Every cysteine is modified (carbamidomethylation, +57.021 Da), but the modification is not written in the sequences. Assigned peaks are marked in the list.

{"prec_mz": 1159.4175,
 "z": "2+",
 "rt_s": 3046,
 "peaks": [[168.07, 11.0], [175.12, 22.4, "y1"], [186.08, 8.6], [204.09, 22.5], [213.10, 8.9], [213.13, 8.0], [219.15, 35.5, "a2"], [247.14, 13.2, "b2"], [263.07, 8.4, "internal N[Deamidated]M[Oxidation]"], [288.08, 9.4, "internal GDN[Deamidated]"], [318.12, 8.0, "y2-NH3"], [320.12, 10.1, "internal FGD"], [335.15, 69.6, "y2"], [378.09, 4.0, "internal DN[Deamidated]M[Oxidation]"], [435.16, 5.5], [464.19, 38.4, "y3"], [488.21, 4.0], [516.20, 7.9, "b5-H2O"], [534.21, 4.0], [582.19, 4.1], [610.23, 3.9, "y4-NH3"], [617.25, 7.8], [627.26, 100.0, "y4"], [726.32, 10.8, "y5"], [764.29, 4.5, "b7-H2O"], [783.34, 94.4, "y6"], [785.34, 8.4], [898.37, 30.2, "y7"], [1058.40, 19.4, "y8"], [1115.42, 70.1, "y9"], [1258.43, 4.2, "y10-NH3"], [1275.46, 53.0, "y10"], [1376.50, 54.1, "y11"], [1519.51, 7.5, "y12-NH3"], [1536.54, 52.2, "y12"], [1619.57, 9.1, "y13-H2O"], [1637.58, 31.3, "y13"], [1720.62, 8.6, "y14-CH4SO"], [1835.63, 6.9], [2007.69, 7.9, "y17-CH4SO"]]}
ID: VFGDN[Deamidated]M[Oxidation]TCTCGCDGVYECR
Chance of being right: 95%
Modifications: deamidation on N5 and oxidation on M6
Calculated mass: 2316.8214 Da
Precursor error: -0.4 ppm
Intensity explained: 89%
Bonds covered: 14 of 18
Source protein: Uncharacterized protein (DPMN_031324, A0A9D4RH80)
Taxon: Dreissena polymorpha
Residues whose order the peaks leave open: V1-F2, G3-M6

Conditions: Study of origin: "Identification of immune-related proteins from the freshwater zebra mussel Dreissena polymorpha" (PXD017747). The biological source of the sample is Dreissena polymorpha. Enzymatic digestion was performed using trypsin. Tandem mass spectra were obtained on Q Exactive HF.